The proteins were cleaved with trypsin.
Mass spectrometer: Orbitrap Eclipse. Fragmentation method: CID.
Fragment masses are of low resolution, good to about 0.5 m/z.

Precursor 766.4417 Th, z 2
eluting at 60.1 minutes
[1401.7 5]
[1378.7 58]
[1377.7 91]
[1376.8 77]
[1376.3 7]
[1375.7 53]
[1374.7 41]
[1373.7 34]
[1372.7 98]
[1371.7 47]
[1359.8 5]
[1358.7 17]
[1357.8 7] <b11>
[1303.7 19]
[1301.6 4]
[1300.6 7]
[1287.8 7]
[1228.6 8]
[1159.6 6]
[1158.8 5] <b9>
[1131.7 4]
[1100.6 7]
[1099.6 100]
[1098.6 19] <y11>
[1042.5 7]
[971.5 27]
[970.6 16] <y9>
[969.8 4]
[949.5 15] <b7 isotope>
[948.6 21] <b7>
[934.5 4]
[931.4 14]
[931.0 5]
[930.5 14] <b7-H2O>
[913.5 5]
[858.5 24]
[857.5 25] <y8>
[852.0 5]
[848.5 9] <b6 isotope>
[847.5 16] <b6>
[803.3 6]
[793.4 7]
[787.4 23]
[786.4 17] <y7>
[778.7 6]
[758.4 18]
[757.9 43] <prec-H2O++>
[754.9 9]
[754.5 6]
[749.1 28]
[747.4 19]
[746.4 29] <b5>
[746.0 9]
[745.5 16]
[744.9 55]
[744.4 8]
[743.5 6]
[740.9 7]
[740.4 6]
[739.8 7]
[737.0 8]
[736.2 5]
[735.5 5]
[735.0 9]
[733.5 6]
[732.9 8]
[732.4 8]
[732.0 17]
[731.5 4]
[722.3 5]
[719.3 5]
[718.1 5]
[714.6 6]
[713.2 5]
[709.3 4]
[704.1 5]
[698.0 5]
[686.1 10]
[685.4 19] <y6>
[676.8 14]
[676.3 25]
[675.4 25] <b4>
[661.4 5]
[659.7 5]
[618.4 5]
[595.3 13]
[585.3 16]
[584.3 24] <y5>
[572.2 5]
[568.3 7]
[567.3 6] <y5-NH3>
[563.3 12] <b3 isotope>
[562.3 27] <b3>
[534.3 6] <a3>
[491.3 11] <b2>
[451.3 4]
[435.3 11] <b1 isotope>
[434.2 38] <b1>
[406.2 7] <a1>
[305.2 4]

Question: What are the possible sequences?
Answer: (tmtpro)-EGALATTPLQAR
Estimated probability: 99%

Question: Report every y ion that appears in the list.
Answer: y5, y6, y7, y8, y9 and y11.

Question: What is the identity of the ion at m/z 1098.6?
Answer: The peak at m/z 1098.6 is the ion y11, which here means the last 11 residues (GALATTPLQAR), charge 1+.